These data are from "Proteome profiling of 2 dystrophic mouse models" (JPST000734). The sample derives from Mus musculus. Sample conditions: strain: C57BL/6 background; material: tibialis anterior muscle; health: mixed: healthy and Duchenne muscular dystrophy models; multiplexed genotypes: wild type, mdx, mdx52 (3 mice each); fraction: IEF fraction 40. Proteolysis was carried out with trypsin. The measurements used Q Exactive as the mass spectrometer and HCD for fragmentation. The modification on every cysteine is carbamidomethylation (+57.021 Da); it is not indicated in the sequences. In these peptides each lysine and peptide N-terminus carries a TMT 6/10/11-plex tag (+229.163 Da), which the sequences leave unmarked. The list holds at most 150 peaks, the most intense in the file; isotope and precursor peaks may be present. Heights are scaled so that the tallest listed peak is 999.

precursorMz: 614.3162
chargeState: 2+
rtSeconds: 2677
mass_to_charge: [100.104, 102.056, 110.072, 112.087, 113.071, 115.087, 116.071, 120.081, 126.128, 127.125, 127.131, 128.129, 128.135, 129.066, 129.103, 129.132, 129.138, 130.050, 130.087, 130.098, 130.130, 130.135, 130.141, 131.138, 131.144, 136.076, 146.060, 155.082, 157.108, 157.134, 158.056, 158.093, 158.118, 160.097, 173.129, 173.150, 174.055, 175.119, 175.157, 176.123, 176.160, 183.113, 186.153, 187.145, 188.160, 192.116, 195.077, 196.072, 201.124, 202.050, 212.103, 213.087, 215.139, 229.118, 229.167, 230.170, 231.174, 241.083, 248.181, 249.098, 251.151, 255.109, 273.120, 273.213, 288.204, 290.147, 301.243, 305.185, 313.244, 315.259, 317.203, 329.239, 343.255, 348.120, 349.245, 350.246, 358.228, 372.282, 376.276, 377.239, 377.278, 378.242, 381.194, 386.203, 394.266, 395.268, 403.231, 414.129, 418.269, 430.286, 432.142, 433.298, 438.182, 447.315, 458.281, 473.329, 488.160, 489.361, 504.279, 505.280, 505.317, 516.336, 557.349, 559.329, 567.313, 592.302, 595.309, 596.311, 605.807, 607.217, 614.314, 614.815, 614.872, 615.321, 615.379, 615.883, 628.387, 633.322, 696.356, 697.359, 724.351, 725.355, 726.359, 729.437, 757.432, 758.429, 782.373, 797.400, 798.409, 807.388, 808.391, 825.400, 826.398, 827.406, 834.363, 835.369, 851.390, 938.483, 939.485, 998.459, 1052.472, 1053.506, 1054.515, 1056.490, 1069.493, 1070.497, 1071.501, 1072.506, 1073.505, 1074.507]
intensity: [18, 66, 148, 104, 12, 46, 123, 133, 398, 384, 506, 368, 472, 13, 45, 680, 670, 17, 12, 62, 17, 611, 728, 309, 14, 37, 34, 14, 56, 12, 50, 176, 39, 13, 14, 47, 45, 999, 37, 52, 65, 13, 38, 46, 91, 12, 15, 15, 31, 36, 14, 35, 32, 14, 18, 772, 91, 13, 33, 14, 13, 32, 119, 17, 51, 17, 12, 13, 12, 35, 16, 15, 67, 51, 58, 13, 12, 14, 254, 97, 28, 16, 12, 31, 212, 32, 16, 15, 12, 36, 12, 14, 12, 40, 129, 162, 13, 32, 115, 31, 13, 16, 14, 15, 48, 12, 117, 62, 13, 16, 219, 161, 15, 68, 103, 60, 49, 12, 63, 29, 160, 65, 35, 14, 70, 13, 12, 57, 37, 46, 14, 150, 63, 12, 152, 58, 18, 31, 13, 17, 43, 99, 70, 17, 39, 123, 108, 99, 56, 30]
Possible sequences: {"FW[Dioxidation]ETLDR": "very likely, 90%"}
PTMs: dioxidation on W2 | Precursor mass error: +3.6 ppm | Matched intensity: 73% | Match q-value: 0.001 | Taxon: Mus musculus | Order taken from the database: none
Peak assignments:
- 102.056: immonium E
- 112.087: immonium R-NH3
- 120.081: immonium F
- 126.128: reporter ion
- 127.125: reporter ion
- 127.131: reporter ion
- 128.129: reporter ion
- 128.135: reporter ion
- 129.132: reporter ion
- 129.138: reporter ion
- 130.130: reporter ion
- 130.135: reporter ion
- 130.141: reporter ion
- 131.138: reporter ion
- 131.144: reporter ion
- 157.108: y1-H2O
- 158.093: y1-NH3
- 175.119: y1
- 176.123: y1 M+1
- 230.170: intact tag
- 231.174: intact tag M+1
- 273.120: y2-NH3
- 290.147: y2
- 349.245: a1
- 350.246: a1 M+1
- 377.239: b1
- 378.242: b1 M+1
- 386.203: y3-NH3
- 403.231: y3
- 504.279: y4
- 505.280: y4 M+1
- 567.313: a2
- 595.309: b2
- 596.311: b2 M+1
- 605.807: precursor-NH3 2+
- 614.314: precursor 2+
- 614.815: precursor 2+ M+1
- 615.321: precursor 2+ M+2
- 633.322: y5
- 696.356: a3
- 697.359: a3 M+1
- 724.351: b3
- 725.355: b3 M+1
- 726.359: b3 M+2
- 797.400: a4
- 798.409: a4 M+1
- 807.388: b4-H2O
- 808.391: b4-H2O M+1
- 825.400: b4
- 826.398: b4 M+1
- 827.406: b4 M+2
- 834.363: y6-NH3
- 835.369: y6-NH3 M+1
- 851.390: y6
- 938.483: b5
- 939.485: b5 M+1
- 1053.506: b6
- 1054.515: b6 M+1